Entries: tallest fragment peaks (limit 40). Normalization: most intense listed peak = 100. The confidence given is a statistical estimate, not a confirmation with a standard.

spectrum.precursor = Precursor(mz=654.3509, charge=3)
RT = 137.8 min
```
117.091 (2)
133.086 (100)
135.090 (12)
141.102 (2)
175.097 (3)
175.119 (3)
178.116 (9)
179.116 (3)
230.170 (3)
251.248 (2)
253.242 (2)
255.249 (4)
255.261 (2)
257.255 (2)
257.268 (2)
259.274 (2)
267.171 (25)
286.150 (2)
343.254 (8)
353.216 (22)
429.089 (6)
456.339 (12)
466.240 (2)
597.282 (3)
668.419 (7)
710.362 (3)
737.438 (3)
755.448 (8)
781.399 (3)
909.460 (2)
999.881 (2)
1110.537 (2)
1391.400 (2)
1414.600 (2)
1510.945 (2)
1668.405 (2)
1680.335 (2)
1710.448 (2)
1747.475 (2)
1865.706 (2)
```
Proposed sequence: [TMT6plex]-LIPDSPAEQALMYQR
Assignment confidence: very strong, 99%
Mods: a TMT 6/10/11-plex tag on the N-terminus; Formula: C84[13C]4H142N21[15N]O26S; Calculated mass: 1960.0291 Da; Mass error: +0.9 ppm; Share of listed intensity explained: 21%; Backbone bonds with an ion: 10 of 14; Protein: Glutathione S-transferase rho (A0A3Q2E7S7); Position in protein: 88-102; Protein's organism: Cyprinodon variegatus; Measured neutral mass: 1960.031 Da; Residues the ladder does not order: P3-D4, P6-E8, Y13-Q14
Peak assignments: y1 (175.119); y3 (466.240); y4 (597.282); y5 (710.362); y6 (781.399); y7 (909.460); b1 (343.254); b2 (456.339); b4 (668.419); b5 (755.448); y2-NH3 (286.150); b5-H2O (737.438); whole tag (230.170)

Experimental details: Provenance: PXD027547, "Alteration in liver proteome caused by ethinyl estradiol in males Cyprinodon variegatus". Sample origin: Cyprinodon variegatus. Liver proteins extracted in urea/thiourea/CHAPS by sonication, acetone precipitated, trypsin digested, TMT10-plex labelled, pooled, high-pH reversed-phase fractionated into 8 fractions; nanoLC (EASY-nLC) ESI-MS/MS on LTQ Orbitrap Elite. Conditions of this sample: run type: fraction series; material: liver; sex: male; TMT mix: 5 ethinyl estradiol 100 ng/L pools and 5 solvent control (DMSO) pools; time: 7 days exposure. Enzymatic digestion was performed using trypsin. Measurements were performed with LTQ Orbitrap Elite as the instrument.